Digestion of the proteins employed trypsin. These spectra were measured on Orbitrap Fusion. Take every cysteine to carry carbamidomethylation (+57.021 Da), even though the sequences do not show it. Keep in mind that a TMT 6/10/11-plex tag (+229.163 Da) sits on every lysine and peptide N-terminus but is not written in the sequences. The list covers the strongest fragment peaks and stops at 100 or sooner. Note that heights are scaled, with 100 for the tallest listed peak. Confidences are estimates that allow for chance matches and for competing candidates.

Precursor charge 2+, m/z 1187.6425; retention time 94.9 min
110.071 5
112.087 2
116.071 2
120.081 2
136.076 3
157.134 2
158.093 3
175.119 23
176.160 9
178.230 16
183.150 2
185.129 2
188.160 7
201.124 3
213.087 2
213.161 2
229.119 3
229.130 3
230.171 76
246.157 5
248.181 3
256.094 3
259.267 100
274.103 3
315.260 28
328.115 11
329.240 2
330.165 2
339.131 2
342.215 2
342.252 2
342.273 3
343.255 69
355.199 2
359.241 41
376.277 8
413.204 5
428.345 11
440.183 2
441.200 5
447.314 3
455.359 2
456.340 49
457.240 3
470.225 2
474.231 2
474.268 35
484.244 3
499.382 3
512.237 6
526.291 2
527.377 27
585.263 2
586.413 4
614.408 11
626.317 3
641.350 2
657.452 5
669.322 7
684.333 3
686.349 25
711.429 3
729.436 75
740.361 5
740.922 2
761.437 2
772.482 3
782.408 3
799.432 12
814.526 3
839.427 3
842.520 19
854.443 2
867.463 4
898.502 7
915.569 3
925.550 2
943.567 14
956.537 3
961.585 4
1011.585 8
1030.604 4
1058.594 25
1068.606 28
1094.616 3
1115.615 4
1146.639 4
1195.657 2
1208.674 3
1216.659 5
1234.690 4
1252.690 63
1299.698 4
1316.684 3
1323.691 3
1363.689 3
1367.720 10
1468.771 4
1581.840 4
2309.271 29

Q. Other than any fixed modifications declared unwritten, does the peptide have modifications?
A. Yes, deamidation on N8 and oxidation on M11.

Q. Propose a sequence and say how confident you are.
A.
1. LIASDLTN(+0.98)GTM(+15.99)IVLPDDLAR, 99%

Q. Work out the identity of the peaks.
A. whole tag (230.17), b_5 (729.44), b_1 (343.26), y_12-CH4SO (1252.69), b_2 (456.34), y_3 (359.24), y_4 (474.27), a_1 (315.26), b_3 (527.38), y_6 (686.35), b_8 (1058.59), y_1 (175.12), b_6 (842.52), b_7 (943.57), y_7 (799.43), a_2 (428.35), b_4 (614.41), PDD internal (328.12), y_13-CH4SO (1367.72), y_9 (1011.59), y_6-NH3 (669.32), y_8 (898.50), PDDLA internal (512.24), b_10 (1216.66), LPDD internal (441.20), y_2 (246.16), a_4 (586.41), y_14-CH4SO (1468.77), a_8 (1030.60), b_11-CH4SO (1299.70), b_9 (1115.62), y_12 (1316.68), DL-CO internal (201.12), y_7-NH3 (782.41), a_3 (499.38), b_11 (1363.69), b_5-H2O (711.43), y_2-NH3 (229.13), y_10-CH4SO (1094.62), DL internal (229.12), ASD internal (274.10), y_4-NH3 (457.24), a_7 (915.57), a_6 (814.53), y_1-NH3 (158.09), ASD-H2O internal (256.09), y_3-NH3 (342.22), b_7-H2O (925.55), IA-CO internal (157.13), PD internal (213.09), DLT internal (330.17), IA internal (185.13), immonium R-NH3 (112.09), IV internal (213.16)

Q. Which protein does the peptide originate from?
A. Uncharacterized protein YqhO (yqhO, P54513), residues 124 to 143.

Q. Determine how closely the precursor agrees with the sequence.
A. The error is +1.7 ppm, given a calculated m/z of 1187.6405.